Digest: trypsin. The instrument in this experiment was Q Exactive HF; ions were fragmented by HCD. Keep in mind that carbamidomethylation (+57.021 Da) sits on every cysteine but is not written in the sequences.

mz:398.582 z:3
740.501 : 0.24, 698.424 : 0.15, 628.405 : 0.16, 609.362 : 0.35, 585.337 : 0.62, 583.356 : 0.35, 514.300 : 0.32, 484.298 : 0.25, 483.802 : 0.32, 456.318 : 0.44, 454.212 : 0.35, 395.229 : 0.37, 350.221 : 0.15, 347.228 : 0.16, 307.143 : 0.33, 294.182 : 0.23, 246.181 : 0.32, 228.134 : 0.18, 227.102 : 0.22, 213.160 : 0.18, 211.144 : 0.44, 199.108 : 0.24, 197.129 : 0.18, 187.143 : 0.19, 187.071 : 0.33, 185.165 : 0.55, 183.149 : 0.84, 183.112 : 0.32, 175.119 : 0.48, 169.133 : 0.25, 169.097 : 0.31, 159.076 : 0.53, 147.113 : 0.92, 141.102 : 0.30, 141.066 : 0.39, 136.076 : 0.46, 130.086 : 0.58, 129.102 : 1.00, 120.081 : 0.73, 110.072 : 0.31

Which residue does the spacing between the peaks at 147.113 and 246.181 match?
The gap is 99.068, which matches valine (V), residue mass 99.068.

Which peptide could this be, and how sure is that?
INPEGKVPIVK
Confidence: very strong

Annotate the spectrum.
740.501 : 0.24 [y7], 698.424 : 0.15 [unassigned], 628.405 : 0.16 [unassigned], 609.362 : 0.35 [unassigned], 585.337 : 0.62 [unassigned], 583.356 : 0.35 [unassigned], 514.300 : 0.32 [unassigned], 484.298 : 0.25 [unassigned], 483.802 : 0.32 [y9++], 456.318 : 0.44 [y4], 454.212 : 0.35 [unassigned], 395.229 : 0.37 [unassigned], 350.221 : 0.15 [unassigned], 347.228 : 0.16 [unassigned], 307.143 : 0.33 [unassigned], 294.182 : 0.23 [unassigned], 246.181 : 0.32 [y2], 228.134 : 0.18 [b2], 227.102 : 0.22 [unassigned], 213.160 : 0.18 [unassigned], 211.144 : 0.44 [unassigned], 199.108 : 0.24 [unassigned], 197.129 : 0.18 [unassigned], 187.143 : 0.19 [unassigned], 187.071 : 0.33 [unassigned], 185.165 : 0.55 [unassigned], 183.149 : 0.84 [unassigned], 183.112 : 0.32 [unassigned], 175.119 : 0.48 [unassigned], 169.133 : 0.25 [unassigned], 169.097 : 0.31 [unassigned], 159.076 : 0.53 [unassigned], 147.113 : 0.92 [y1], 141.102 : 0.30 [unassigned], 141.066 : 0.39 [unassigned], 136.076 : 0.46 [unassigned], 130.086 : 0.58 [y1-NH3], 129.102 : 1.00 [y1-H2O], 120.081 : 0.73 [unassigned], 110.072 : 0.31 [unassigned]

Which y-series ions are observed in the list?
y1, y2, y4, y7 and y9.

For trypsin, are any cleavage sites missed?
The enzyme failed to cut after K6, giving a count of 1.

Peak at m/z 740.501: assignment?
Peak m/z 740.501 -> y7: the last 7 residues (GKVPIVK), charge 1+.